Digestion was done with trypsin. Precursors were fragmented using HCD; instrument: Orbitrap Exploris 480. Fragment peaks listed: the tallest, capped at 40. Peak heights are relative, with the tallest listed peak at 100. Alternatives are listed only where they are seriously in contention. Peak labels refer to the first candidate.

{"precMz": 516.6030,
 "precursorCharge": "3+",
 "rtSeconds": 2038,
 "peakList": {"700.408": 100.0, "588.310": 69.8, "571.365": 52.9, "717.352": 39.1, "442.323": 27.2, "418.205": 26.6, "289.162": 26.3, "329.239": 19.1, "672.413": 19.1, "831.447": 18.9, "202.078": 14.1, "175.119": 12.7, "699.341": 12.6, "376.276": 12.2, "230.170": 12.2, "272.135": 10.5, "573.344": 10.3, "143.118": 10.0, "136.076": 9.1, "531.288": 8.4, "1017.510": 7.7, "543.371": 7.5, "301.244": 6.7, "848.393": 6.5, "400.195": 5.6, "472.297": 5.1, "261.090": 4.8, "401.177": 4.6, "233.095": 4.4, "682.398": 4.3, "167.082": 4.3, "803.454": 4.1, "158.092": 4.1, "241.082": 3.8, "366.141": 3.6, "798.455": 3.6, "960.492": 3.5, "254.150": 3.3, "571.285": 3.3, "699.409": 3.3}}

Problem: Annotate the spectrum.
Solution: 158.09 -> y(1)-NH3+; 175.12 -> y(1)+; 230.17 -> tag ion; 233.10 -> EM-CO internal; 261.09 -> EM internal; 272.14 -> y(2)-NH3+; 289.16 -> y(2)+; 301.24 -> a(1)+; 329.24 -> b(1)+; 400.20 -> y(3)-H2O+; 401.18 -> y(3)-NH3+; 418.21 -> y(3)+; 442.32 -> b(2)+; 531.29 -> y(4)+; 543.37 -> a(3)+; 571.29 -> y(5)-NH3+; 571.37 -> b(3)+; 588.31 -> y(5)+; 672.41 -> a(4)+; 682.40 -> b(4)-H2O+; 699.34 -> y(6)-H2O+; 700.41 -> b(4)+; 717.35 -> y(6)+; 803.45 -> a(5)+; 831.45 -> b(5)+; 848.39 -> y(7)+; 960.49 -> b(6)+; 1017.51 -> b(7)+

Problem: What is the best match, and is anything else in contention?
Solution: (tmt)-VLEEMQ(deam)GIENR, 99%

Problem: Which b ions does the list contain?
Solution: b1, b2, b3, b4, b5, b6 and b7.

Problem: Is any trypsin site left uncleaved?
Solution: Missed cleavages: none.

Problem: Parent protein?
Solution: dITP/XTP pyrophosphatase (rdgB, A0AAD0YY68, Chryseobacterium indologenes), residues 102 to 112.